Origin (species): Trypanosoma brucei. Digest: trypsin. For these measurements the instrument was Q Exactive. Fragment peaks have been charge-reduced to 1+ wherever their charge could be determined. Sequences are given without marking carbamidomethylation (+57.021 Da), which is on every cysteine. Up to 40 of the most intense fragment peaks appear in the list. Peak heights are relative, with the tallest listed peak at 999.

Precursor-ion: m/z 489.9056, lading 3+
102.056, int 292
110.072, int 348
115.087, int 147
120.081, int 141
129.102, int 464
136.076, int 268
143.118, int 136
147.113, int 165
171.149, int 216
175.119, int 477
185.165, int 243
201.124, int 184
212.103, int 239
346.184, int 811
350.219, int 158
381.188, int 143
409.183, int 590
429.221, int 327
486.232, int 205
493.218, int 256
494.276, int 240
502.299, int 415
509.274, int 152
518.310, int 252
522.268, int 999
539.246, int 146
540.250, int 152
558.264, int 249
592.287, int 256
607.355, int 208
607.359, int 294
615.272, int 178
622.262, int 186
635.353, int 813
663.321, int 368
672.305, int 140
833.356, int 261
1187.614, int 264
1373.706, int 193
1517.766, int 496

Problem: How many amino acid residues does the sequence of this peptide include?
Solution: 13 residues in total.

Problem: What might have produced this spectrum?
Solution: GDVHIIPNEM(ox)GNR
Est. probability: 0.99
Alternatives: -

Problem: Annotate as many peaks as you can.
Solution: immonium E at 102.06, immonium H at 110.07, y1+ at 175.12, y3+ at 346.18, int VHI at 350.22, a4+ at 381.19, b4+ at 409.18, y4-CH4SO+ at 429.22, y4+ at 493.22, a5+ at 494.28, b5+ at 522.27, y5-CH4SO+ at 558.26, a6+ at 607.36, y5+ at 622.26, b6+ at 635.35, y6-CH4SO+ at 672.31, y7+ at 833.36

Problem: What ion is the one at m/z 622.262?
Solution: m/z 622.262 = y5+; the last 5 residues (EMGNR), charge 1+.

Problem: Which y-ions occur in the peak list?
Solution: y1, y3, y4, y5 and y7.

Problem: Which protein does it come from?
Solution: Glucose-regulated protein 78, putative (Tb11.02.5450, Q384Q5), residues 52 to 64.

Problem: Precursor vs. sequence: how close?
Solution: The calculated m/z comes out at 489.9051, for an error of +0.9 ppm.